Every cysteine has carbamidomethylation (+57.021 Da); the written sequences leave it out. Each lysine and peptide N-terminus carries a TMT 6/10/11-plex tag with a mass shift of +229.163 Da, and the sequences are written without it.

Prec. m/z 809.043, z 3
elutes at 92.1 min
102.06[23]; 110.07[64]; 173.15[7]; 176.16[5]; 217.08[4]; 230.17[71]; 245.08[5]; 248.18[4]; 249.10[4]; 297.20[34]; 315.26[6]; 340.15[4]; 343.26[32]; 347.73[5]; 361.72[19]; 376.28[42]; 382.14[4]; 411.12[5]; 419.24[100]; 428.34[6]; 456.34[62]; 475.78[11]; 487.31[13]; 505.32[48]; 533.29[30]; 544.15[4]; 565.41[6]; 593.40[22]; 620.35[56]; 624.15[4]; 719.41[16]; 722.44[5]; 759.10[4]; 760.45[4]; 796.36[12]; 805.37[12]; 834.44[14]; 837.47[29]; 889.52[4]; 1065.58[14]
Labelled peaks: 376.28 [y1]; 505.32 [y2]; 620.35 [y3]; 719.41 [y4]; 834.44 [y5]; 343.26 [b1]; 456.34 [b2]; 593.40 [b3]; 297.20 [b3^2+]; 722.44 [b4]; 361.72 [b4^2+]; 837.47 [b5]; 419.24 [b5^2+]; 475.78 [b6^2+]; 1065.58 [b7]; 533.29 [b7^2+]; 487.31 [y2-H2O]; 315.26 [a1]; 428.34 [a2]; 565.41 [a3]; 217.08 [internal-ED-CO]; 245.08 [internal-ED]; 382.14 [internal-HED]; 102.06 [imm(E)]; 110.07 [imm(H)]; 230.17 [whole tag]
Rank 1: LLHEDLDES[+79.9663]DDDVDEK (confidence 99%)
Formula: C93[13C]8H160N21[15N]2O43P; Calculated mass: 2424.0987 Da; Explained intensity: 90%; Cleavages seen: 12 of 15; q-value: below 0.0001; Precursor neutral mass: 2424.107 Da; Order taken from the database: E8-D11

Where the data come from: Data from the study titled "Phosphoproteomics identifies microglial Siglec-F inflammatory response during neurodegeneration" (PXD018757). Biological source: Mus musculus. Recorded for this sample: method: TMT labelled, phosphopeptide enrichment, LC-MS/MS. Enzyme used for proteolysis: trypsin. The experiment used HCD for fragmentation.